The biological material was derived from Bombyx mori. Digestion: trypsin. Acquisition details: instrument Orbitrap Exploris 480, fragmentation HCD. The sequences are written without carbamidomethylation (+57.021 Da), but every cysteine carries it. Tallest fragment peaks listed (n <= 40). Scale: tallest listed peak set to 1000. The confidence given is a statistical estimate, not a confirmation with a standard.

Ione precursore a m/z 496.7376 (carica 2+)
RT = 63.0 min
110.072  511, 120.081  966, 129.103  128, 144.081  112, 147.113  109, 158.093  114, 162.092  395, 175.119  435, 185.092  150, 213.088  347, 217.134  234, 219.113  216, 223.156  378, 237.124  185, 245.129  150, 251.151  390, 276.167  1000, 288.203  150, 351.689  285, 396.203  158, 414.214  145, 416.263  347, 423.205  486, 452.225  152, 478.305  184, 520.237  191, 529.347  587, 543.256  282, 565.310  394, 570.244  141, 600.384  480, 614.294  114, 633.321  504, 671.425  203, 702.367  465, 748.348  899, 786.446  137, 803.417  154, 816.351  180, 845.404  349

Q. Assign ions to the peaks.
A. 175.119 [y1 +R]; 276.167 [y2 +T]; 520.237 [y4 +ED]; 633.321 [y5 +L]; 748.348 [y6 +D]; 845.404 [y7 +P]; 423.205 [y7^2]; 245.129 [b2 +FP]; 158.093 [y1-NH3]; 217.134 [a2]; 185.092 [internal PD-CO]; 213.088 [internal PD]; 570.244 [internal PDLED]; 120.081 [immonium F]

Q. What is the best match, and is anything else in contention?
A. FPDLEDTR
Conf.: 99%
Runners-up: none
Likely co-fragmented peptide: HIYEASDAALQLR [z=3] - 251.151 [b2]; 288.203 [y2]; 414.214 [b3]; 416.263 [y3]; 529.347 [y4]; 543.256 [b4]; 600.384 [y5]; 614.294 [b5]; 671.425 [y6]; 786.446 [y7]; 816.351 [b7]